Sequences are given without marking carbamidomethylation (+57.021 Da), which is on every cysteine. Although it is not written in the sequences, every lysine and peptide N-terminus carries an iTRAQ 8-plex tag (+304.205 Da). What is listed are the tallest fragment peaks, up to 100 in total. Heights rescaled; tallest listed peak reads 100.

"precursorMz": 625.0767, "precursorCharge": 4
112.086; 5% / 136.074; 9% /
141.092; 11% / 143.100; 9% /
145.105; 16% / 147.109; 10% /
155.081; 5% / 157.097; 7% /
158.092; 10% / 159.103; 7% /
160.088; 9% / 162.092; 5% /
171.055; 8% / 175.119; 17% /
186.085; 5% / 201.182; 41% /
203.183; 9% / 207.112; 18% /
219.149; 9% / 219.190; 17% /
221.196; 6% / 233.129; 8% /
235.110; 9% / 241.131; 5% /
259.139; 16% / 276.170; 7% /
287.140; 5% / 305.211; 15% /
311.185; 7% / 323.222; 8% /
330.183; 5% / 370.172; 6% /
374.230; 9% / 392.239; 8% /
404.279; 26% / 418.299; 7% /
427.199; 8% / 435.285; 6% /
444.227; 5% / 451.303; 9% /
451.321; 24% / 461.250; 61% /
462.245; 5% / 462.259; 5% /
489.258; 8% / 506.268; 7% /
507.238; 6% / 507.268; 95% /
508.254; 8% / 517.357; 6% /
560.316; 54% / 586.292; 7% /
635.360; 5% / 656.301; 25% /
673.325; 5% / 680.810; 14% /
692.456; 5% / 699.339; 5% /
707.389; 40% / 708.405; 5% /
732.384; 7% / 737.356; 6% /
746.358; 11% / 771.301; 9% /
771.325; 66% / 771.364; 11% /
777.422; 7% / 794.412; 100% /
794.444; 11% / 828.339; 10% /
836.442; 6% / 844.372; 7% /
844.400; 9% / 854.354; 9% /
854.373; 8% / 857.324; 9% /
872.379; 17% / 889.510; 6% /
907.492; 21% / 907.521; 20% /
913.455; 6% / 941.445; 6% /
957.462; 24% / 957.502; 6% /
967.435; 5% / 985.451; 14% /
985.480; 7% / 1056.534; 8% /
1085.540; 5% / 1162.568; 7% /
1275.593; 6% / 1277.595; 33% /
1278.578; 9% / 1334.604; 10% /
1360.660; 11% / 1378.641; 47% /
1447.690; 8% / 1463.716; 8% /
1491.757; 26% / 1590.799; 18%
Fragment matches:
y_1 175.119
y_2 276.170
y_4 461.250
y_5 560.316
y_6 707.389
y_7 794.412
y_8 907.492
b_1 392.239
b_2 507.268
b_8 1162.568
b_9 1277.595
b_10 1378.641
b_11(2+) 746.358
b_12 1590.799
y_1-NH3 158.092
y_2-NH3 259.139
y_4-NH3 444.227
b_2-H2O 489.258
b_10-H2O(2+) 680.810
b_11-H2O(2+) 737.356
int PG 155.081
int VG 157.097
int SF-CO 207.112
int SF 235.110
int PGR 311.185
int PGRETD 656.301
imm R-NH3 112.086
tag ion 305.211
Peptide: SDPGRETDDTLVLSFVGQTR
Match confidence: almost certain, 99%
Modified residues: only the fixed ones
Chemical formula: C99[13C]7H173N30[15N]O38
Calculated monoisotopic mass: 2496.2763 Da
Error: +0.6 ppm
Bond coverage: 13 of 19
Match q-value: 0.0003
Protein match: DNA damage-binding protein 1 (Ddb1, Q3U1J4)
Residues: 415-434
Species: Mus musculus
Neutral mass: 2496.278 Da
Order taken from the database: P3-D8, G17-Q18

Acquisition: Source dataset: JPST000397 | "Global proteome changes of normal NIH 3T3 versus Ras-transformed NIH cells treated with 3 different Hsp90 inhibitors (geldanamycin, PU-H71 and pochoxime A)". Origin (species): Mus musculus. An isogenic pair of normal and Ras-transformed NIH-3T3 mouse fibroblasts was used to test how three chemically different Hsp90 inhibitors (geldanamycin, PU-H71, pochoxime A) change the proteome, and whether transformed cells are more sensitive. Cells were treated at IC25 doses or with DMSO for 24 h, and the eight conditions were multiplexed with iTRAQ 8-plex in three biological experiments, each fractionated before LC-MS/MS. Sample details: material: cultured fibroblast cells; time: 24 h treatment; medium: DMEM with 10% fetal bovine serum; mixed in run: normal NIH-3T3 and Ras-transformed NIH-3T3 cells treated with vehicle (DMSO), geldanamycin, PU-H71 or pochoxime A. Proteins were digested with trypsin. The mass spectrometer used for acquisition was TripleTOF 5600.